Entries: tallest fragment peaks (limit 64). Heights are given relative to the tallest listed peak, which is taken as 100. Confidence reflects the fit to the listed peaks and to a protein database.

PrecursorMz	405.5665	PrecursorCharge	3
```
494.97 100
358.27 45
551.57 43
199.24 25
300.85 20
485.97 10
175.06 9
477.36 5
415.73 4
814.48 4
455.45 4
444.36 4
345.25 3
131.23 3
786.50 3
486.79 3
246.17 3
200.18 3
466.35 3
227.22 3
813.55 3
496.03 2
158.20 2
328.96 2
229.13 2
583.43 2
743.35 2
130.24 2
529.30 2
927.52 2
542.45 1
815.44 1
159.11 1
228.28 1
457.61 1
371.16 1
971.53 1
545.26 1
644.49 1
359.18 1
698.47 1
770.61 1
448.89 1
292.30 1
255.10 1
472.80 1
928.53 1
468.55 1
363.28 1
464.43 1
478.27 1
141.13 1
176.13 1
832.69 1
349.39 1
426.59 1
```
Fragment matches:
y1-17	158.20
y1	175.06
a2	199.24
b2	227.22
y2	246.17
y5^2+	300.85
y3	345.25
y6^2+	358.27
y7^2+	415.73
y4	444.36
y8^2+	466.35
y9^2+	494.97
y10^2+	551.57
Top hit: LLGTDDRVVAR
Estimated confidence: 99%
Competing matches: none
Elemental formula: C51H91N17O17 | Monoisotopic mass: 1213.6779 Da | Intensity explained: 76% | Bond coverage: 10 of 10 | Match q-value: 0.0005 | Order not shown by the fragments: none

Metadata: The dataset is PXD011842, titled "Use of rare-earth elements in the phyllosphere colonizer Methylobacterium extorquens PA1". Taxonomy: Methylorubrum extorquens PA1. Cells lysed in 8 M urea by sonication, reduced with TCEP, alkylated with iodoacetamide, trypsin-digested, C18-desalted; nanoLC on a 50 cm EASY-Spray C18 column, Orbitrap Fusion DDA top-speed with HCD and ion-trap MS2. Sample details: strain: PA1; material: bacterial cells; setting: in planta (Arabidopsis thaliana phyllosphere). Digestion protease: trypsin. Mass spectrometer Orbitrap Fusion, fragmentation HCD. MS2 resolution: low (0.5 m/z tolerance).